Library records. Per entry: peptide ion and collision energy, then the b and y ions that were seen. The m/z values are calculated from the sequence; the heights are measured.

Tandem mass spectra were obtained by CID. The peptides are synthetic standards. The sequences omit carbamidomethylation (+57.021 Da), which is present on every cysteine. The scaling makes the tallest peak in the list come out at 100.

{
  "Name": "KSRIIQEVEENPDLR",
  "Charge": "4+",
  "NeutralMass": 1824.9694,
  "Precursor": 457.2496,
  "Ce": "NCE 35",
  "data": [[162.445, 1, "b4 3+"], [175.119, 5, "y1"], [200.139, 1, "b5 3+"], [202.119, 1, "y3 2+"], [216.134, 1, "b2"], [243.163, 1, "b4 2+"], [250.645, 100, "y4 2+"], [288.203, 21, "y2"], [299.705, 3, "b5 2+"], [307.666, 7, "y5 2+"], [318.863, 2, "b8 3+"], [361.877, 3, "b9 3+"], [363.735, 3, "b6 2+"], [372.188, 4, "y6 2+"], [372.235, 4, "b3"], [403.230, 17, "y3"], [404.891, 9, "b10 3+"], [428.256, 22, "b7 2+"], [442.905, 49, "b11 3+"], [475.256, 2, "b12 3+"], [485.319, 2, "b4"], [486.243, 2, "y8 2+"], [500.283, 84, "y4"], [513.599, 6, "b13 3+"], [537.621, 2, "y13 3+"], [542.311, 67, "b9 2+"], [551.293, 3, "b14 3+"], [566.632, 7, "y14 3+"], [598.404, 23, "b5"], [606.833, 38, "b10 2+"], [614.326, 7, "y5"], [663.854, 87, "b11 2+"], [671.336, 1, "y11 2+"], [712.381, 1, "b12 2+"], [726.462, 1, "b6"], [743.368, 2, "y6"], [769.894, 1, "b13 2+"], [826.436, 1, "b14 2+"], [849.444, 1, "y14 2+"], [855.505, 2, "b7"], [872.411, 1, "y7"], [954.573, 1, "b8"], [971.479, 1, "y8"], [1083.616, 1, "b9"]]
}

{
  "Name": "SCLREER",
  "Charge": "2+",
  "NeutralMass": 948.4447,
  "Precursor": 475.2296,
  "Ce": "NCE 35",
  "data": [[175.119, 29, "y1"], [248.070, 9, "b2"], [259.131, 1, "b4 2+"], [295.156, 1, "y4 2+"], [304.162, 100, "y2"], [323.652, 1, "b5 2+"], [351.698, 10, "y5 2+"], [361.154, 4, "b3"], [388.174, 2, "b6 2+"], [431.714, 3, "y6 2+"], [433.204, 12, "y3"], [517.255, 11, "b4"], [589.305, 1, "y4"], [646.298, 97, "b5"], [702.389, 2, "y5"], [775.340, 34, "b6"], [862.420, 1, "y6"]]
}

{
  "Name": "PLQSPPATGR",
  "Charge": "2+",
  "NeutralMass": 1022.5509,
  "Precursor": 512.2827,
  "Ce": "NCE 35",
  "data": [[175.119, 1, "y1"], [211.144, 23, "b2"], [232.140, 4, "y2"], [251.143, 1, "y5 2+"], [299.669, 12, "y6 2+"], [333.188, 5, "y3"], [339.203, 46, "b3"], [343.185, 1, "y7 2+"], [404.225, 2, "y4"], [407.214, 14, "y8 2+"], [426.235, 41, "b4"], [463.756, 8, "y9 2+"], [501.278, 11, "y5"], [523.287, 4, "b5"], [598.331, 100, "y6"], [620.340, 1, "b6"], [685.363, 100, "y7"], [691.377, 2, "b7"], [792.425, 2, "b8"], [813.421, 76, "y8"], [849.446, 1, "b9"], [926.505, 4, "y9"]]
}

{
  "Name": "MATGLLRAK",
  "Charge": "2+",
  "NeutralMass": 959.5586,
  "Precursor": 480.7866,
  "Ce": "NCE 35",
  "data": [[147.113, 2, "y1"], [203.085, 13, "b2"], [218.150, 3, "y2"], [244.171, 1, "y4 2+"], [300.713, 2, "y5 2+"], [304.133, 11, "b3"], [329.224, 3, "y6 2+"], [361.154, 7, "b4"], [372.215, 1, "b7 2+"], [374.251, 16, "y3"], [379.748, 100, "y7 2+"], [407.734, 3, "b8 2+"], [415.266, 24, "y8 2+"], [474.238, 4, "b5"], [487.335, 29, "y4"], [587.322, 3, "b6"], [600.419, 13, "y5"], [657.441, 44, "y6"], [743.423, 9, "b7"], [758.488, 58, "y7"], [814.460, 13, "b8"], [829.525, 13, "y8"]]
}

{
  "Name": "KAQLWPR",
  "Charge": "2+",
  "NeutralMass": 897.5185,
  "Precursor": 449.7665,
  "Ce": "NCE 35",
  "data": [[175.119, 3, "y1"], [200.139, 5, "b2"], [221.145, 1, "b4 2+"], [272.172, 16, "y2"], [314.184, 1, "b5 2+"], [328.198, 2, "b3"], [350.200, 1, "y5 2+"], [441.282, 100, "b4"], [458.251, 21, "y3"], [571.335, 24, "y4"], [627.361, 7, "b5"], [699.394, 41, "y5"], [724.414, 2, "b6"], [770.431, 74, "y6"]]
}

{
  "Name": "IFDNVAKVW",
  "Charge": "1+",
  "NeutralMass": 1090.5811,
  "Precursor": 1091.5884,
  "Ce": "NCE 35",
  "data": [[376.187, 1, "b3"], [432.261, 3, "y3"], [490.230, 1, "b4"], [503.298, 4, "y4"], [589.298, 8, "b5"], [602.366, 1, "y5"], [660.335, 9, "b6"], [716.409, 4, "y6"], [788.430, 11, "b7"], [831.436, 1, "y7"], [887.499, 100, "b8"], [978.504, 1, "y8"]]
}

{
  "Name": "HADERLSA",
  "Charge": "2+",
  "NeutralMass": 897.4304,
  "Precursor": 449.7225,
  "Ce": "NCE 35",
  "data": [[177.087, 2, "y2"], [209.103, 49, "b2"], [223.640, 1, "y4 2+"], [227.090, 2, "b4 2+"], [288.161, 1, "y5 2+"], [290.171, 1, "y3"], [305.141, 9, "b5 2+"], [324.130, 27, "b3"], [361.683, 8, "b6 2+"], [381.193, 1, "y7 2+"], [405.199, 28, "b7 2+"], [446.272, 1, "y4"], [575.315, 62, "y5"], [609.274, 3, "b5"], [690.342, 100, "y6"], [722.358, 2, "b6"], [761.379, 79, "y7"], [809.390, 1, "b7"]]
}

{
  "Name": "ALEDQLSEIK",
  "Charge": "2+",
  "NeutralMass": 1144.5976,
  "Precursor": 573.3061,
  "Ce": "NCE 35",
  "data": [[185.128, 15, "b2"], [260.197, 13, "y2"], [314.171, 7, "b3"], [359.211, 1, "y6 2+"], [389.239, 14, "y3"], [416.724, 1, "y7 2+"], [429.198, 6, "b4"], [476.271, 46, "y4"], [481.245, 24, "y8 2+"], [537.787, 14, "y9 2+"], [557.257, 9, "b5"], [589.356, 18, "y5"], [670.341, 23, "b6"], [717.414, 13, "y6"], [757.373, 11, "b7"], [832.441, 50, "y7"], [886.415, 13, "b8"], [961.484, 100, "y8"], [999.499, 28, "b9"], [1074.568, 1, "y9"]]
}

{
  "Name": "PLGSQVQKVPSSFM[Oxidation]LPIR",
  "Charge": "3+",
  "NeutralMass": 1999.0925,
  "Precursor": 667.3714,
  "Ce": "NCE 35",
  "data": [[211.144, 6, "b2"], [268.166, 2, "b3"], [288.203, 1, "y2"], [323.191, 1, "y5 2+"], [355.198, 3, "b4"], [385.256, 11, "y3"], [396.725, 1, "y6 2+"], [419.743, 12, "b8 2+"], [440.241, 2, "y7 2+"], [469.277, 49, "b9 2+"], [483.256, 5, "b5"], [498.340, 5, "y4"], [517.803, 8, "b10 2+"], [532.284, 68, "y9 2+"], [561.319, 3, "b11 2+"], [582.325, 25, "b6"], [645.375, 8, "y5"], [645.866, 28, "y11 2+"], [709.895, 8, "y12 2+"], [710.383, 23, "b7"], [751.887, 3, "b14 2+"], [759.429, 10, "y13 2+"], [792.444, 10, "y6"], [808.429, 5, "b15 2+"], [823.458, 4, "y14 2+"], [838.478, 21, "b8"], [856.956, 3, "b16 2+"], [866.974, 6, "y15 2+"], [879.476, 13, "y7"], [895.485, 68, "y16 2+"], [937.547, 44, "b9"], [952.027, 6, "y17 2+"], [966.508, 11, "y8"], [1034.599, 1, "b10"], [1063.560, 100, "y9"], [1121.631, 1, "b11"], [1162.629, 3, "y10"], [1290.724, 1, "y11"]]
}